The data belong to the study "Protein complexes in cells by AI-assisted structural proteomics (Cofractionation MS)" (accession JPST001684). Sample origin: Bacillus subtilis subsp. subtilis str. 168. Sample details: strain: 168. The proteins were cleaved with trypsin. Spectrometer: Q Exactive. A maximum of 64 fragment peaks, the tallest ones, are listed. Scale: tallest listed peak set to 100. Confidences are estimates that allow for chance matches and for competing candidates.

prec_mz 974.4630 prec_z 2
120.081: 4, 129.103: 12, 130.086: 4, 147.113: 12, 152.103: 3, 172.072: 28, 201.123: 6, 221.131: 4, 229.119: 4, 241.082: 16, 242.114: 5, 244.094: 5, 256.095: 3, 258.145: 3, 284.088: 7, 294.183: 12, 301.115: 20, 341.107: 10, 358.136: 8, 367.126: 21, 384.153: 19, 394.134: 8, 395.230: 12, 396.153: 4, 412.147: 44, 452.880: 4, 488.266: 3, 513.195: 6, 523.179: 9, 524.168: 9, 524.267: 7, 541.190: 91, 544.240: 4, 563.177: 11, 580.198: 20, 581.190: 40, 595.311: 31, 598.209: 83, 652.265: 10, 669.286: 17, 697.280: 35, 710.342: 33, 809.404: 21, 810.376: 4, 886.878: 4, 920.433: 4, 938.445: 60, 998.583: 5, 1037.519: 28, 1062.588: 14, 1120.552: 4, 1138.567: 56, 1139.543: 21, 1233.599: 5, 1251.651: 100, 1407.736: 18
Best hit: (-17.03)-QEGNEGVLTVEVDAETFK (0.99)
Chemical formula: C84H130N20O33
Calculated monoisotopic mass: 1946.9109 Da
Share of listed intensity explained: 86%
Protein match: Trigger factor (tig, P80698)
Residues: 8-25
Taxon: Bacillus subtilis
Neutral mass: 1946.911 Da
Ions assigned:
120.081: 4 immonium F, 129.103: 12 y1-18, 130.086: 4 y1-17, 147.113: 12 y1, 152.103: 3 ?, 172.072: 28 internal-GN, 201.123: 6 internal-TV, 221.131: 4 ?, 229.119: 4 internal-VE, 241.082: 16 b2, 242.114: 5 ?, 244.094: 5 internal-NE, 256.095: 3 ?, 258.145: 3 ?, 284.088: 7 ?, 294.183: 12 y2, 301.115: 20 internal-EGN, 341.107: 10 ?, 358.136: 8 internal-GNEG, 367.126: 21 ?, 384.153: 19 a4, 394.134: 8 b4-18, 395.230: 12 y3, 396.153: 4 ?, 412.147: 44 b4, 452.880: 4 ?, 488.266: 3 ?, 513.195: 6 a5, 523.179: 9 b5-18, 524.168: 9 b5-17, 524.267: 7 y4, 541.190: 91 b5, 544.240: 4 ?, 563.177: 11 ?, 580.198: 20 b6-18, 581.190: 40 b6-17, 595.311: 31 y5, 598.209: 83 b6, 652.265: 10 ?, 669.286: 17 a7, 697.280: 35 b7, 710.342: 33 y6, 809.404: 21 y7, 810.376: 4 ?, 886.878: 4 ?, 920.433: 4 y8-18, 938.445: 60 y8, 998.583: 5 ?, 1037.519: 28 y9, 1062.588: 14 ?, 1120.552: 4 y10-18, 1138.567: 56 y10, 1139.543: 21 ?, 1233.599: 5 ?, 1251.651: 100 y11, 1407.736: 18 y13